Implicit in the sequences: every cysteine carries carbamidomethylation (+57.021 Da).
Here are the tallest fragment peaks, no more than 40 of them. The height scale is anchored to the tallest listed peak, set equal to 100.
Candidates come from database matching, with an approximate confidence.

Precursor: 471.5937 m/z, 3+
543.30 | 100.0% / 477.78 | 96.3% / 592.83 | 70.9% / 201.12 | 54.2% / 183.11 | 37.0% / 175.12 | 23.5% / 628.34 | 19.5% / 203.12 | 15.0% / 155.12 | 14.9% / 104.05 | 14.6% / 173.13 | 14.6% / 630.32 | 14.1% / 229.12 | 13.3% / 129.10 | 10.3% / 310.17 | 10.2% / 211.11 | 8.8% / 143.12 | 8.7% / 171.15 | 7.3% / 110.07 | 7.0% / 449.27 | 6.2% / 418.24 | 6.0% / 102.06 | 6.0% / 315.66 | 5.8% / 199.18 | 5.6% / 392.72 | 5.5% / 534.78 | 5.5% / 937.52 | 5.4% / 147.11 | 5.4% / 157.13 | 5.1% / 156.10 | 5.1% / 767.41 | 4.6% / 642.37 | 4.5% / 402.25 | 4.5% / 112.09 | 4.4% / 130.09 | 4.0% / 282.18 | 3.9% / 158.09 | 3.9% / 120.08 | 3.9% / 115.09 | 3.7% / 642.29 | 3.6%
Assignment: EVVMGIRPENIR [secure]
Elemental formula: C60H105N19O18S
Monoisotopic mass: 1411.7606 Da
Error: -0.9 ppm
Explained intensity: 71%
Bond coverage: 9 of 11
Protein: ABC transporter related protein (Cthe_1862, A3DGK4)
Precursor neutral mass: 1411.759 Da
Order not fixed by the main ion series: P8-E9, N10-I11
Ions assigned: 175.12: y1 | 402.25: y3 | 628.34: y5 | 392.72: y6++ | 449.27: y7++ | 477.78: y8++ | 543.30: y9++ | 592.83: y10++ | 642.37: y11++ | 229.12: b2 | 158.09: y1-NH3 | 937.52: y8-NH3 | 534.78: y9-NH3++ | 211.11: b2-H2O | 310.17: b3-H2O | 102.06: a1 | 201.12: a2 | 104.05: M immonium | 112.09: R-NH3 immonium

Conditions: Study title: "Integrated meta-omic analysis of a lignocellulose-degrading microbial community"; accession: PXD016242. The sample: organism: SEM1b microbial consortium (Ruminiclostridium thermocellum, Coprothermobacter proteolyticus, Methanothermobacter thermautotrophicus and others); material: cells from culture; medium: spruce cellulose medium; time: 18 h. Proteins were cut into peptides with trypsin. Setup: Q Exactive, HCD.